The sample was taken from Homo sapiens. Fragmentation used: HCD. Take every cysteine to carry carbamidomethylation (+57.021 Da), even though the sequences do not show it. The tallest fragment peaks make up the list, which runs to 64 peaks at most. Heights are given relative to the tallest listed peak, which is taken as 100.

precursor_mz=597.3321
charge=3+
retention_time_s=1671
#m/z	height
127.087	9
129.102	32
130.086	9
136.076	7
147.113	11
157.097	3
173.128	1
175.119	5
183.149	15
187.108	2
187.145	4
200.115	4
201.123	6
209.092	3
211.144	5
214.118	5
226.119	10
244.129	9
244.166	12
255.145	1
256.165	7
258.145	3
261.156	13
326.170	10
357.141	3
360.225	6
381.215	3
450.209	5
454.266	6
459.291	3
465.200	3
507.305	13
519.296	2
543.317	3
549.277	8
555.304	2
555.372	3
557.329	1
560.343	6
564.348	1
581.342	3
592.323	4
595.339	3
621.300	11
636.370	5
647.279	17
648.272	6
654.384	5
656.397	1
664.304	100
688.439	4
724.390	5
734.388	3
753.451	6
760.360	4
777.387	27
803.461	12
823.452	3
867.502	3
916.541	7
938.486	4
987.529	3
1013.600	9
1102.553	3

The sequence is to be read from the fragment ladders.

With a charge of 3+, the precursor at m/z 597.3321 amounts to 1788.974 Da as a neutral molecule.

From a start of water plus a proton (19.018), the y ions read from the C-terminal end:
y1 147.113: +128.095 = K
y2 261.156: +114.043 = N
y3 360.225: +99.069 = V
y4 459.291: +99.066 = V
y5 560.343: +101.052 = T
y6 688.439: +128.096 = K
y7 803.461: +115.022 = D
y8 916.541: +113.080 = L/I
y9 1013.600: +97.059 = P
From the end of the y ladder to the whole peptide (MH+): 776.38 = an unresolved gap

Series: b; read from: N-terminus; start: a proton (1.007):
b(n) 200.115: +199.108 = a mass that would fit A + Q
b(n) 450.209: +250.094 = a mass that would fit S + Y
b(n) 549.277: +99.068 = V
b(n) 664.304: +115.027 = D
b(n) 777.387: +113.083 = L/I
b(n) 987.529: +210.142 = a mass that would fit L/I + P
b(n) 1102.553: +115.024 = D

From these steps alone: (199.108 Da)(250.094 Da)VDLPLDKTVVNK. L stands for leucine or isoleucine, which have the same mass.

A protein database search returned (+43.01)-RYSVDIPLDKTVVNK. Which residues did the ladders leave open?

(+43.01)-R accounts for the 199.108 gap (calc. 199.107).
YS accounts for the 250.094 gap (calc. 250.095).
Peptide mass: 1788.973 Da (calculated).

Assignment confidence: 99%
Peak annotations:
y1 147.113
y2 261.156
y3 360.225
y4 459.291
y5 560.343
y6 688.439
y7 803.461
y8 916.541
y9 1013.600
y9++ 507.305
b1 200.115
b3 450.209
b4 549.277
b5 664.304
b6 777.387
b8 987.529
b9 1102.553
y1-H2O 129.102
y1-NH3 130.086
y2-NH3 244.129
y5-NH3 543.317
b5-NH3 647.279
b6-NH3 760.360
TV-CO internal 173.128
IP-CO internal 183.149
SV internal 187.108
TV internal 201.123
IP internal 211.144
VN internal 214.118
DIP internal 326.170
PLDK internal 454.266
YSVD internal 465.200
PLDKTV internal 654.384
immonium Y 136.076